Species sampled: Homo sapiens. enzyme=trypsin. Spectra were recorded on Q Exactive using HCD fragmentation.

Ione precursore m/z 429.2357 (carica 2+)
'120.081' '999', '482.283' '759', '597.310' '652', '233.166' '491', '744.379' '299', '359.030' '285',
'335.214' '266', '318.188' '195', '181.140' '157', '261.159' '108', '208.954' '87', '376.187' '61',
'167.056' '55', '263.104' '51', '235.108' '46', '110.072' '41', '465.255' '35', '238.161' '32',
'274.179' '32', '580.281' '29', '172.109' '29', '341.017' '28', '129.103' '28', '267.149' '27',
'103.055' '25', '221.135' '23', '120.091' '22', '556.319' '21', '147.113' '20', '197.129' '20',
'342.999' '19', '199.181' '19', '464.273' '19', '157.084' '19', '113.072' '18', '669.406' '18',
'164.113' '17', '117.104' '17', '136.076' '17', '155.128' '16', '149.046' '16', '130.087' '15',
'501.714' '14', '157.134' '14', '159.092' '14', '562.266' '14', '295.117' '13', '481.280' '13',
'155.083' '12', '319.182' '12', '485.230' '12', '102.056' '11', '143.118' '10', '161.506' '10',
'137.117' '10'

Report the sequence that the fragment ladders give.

A neutral mass of 856.457 Da follows from the precursor at m/z 429.2357 with charge 2+.

The y series is read from the C-terminus and starts from water plus a proton (19.018):
y1 181.140: +162.122 = R(+6.02)
y2 238.161: +57.021 = G
y3 335.214: +97.053 = P
y4 482.283: +147.069 = F
y5 597.310: +115.027 = D
y6 744.379: +147.069 = F
Last y -> MH+ (whole peptide): 113.09 = L/I

b series (read from the N-terminus; start 1.007, a proton):
b2 261.159: +260.152 = tentatively F + L/I, order unknown
b3 376.187: +115.028 = D

The peptide in the match is LFDFPGR[Label:13C(6)], at 856.454 Da by calculation. Telling L from I takes more than these masses.

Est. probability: 0.99
Marked peaks:
181.140	y1 +R[Label:13C(6)]
238.161	y2 +G
335.214	y3 +P
482.283	y4 +F
597.310	y5 +D
744.379	y6 +F
261.159	b2 +LF
376.187	b3 +D
164.113	y1-NH3
221.135	y2-NH3
318.188	y3-NH3
464.273	y4-H2O
465.255	y4-NH3
580.281	y5-NH3
233.166	a2
155.083	PG internal
235.108	FD-CO internal
263.104	FD internal
120.081	imm(F)